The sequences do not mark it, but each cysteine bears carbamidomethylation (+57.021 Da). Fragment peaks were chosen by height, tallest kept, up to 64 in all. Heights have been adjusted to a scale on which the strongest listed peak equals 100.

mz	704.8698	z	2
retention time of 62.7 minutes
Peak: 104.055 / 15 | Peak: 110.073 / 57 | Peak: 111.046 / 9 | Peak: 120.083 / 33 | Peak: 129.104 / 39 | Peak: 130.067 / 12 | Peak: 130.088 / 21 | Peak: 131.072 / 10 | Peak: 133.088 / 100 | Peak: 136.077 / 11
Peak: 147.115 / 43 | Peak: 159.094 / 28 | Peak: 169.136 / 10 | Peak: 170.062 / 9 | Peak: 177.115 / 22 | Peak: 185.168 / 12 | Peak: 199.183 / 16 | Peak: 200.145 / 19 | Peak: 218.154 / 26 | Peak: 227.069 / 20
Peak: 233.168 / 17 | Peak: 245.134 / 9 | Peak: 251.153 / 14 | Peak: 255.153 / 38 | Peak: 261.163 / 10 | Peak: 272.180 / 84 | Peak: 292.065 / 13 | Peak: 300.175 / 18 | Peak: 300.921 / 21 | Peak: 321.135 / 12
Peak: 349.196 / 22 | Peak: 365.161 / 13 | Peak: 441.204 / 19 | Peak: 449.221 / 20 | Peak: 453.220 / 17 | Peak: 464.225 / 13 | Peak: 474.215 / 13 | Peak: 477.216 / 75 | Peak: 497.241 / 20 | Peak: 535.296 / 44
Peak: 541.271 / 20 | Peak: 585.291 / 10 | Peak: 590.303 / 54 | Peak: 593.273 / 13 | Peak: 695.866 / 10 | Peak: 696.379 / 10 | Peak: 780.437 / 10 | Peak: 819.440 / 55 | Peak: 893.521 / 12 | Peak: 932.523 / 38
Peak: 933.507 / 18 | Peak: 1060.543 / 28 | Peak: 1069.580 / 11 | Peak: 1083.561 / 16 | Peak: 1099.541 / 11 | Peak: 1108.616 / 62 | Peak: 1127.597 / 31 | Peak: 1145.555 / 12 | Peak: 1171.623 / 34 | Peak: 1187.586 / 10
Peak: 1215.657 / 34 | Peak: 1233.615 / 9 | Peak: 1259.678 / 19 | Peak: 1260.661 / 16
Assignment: EN(-nh3)IHIILEDMAK 70%; else something else 30%
Annotation: b4 at 477.216, imm(H) at 110.073, y7 at 819.440, b5 at 590.303, y9²⁺ at 535.296, y1 at 147.115, y1-H2O at 129.104, y8 at 932.523, b9 at 1060.543, y2 at 218.154, y3 at 349.196, y1-NH3 at 130.088, a4 at 449.221, b2 at 227.069, imm(M) at 104.055, y5 at 593.273, y4 at 464.225, y9 at 1069.580, prec-H2O²⁺ at 695.866

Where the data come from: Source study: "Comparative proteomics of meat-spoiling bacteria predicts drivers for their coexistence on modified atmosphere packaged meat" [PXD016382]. The sample: material: bacterial cells; medium: meat simulation medium; time: exponential growth phase. Digested with trypsin. Spectra were recorded on Q Exactive HF-X using HCD fragmentation.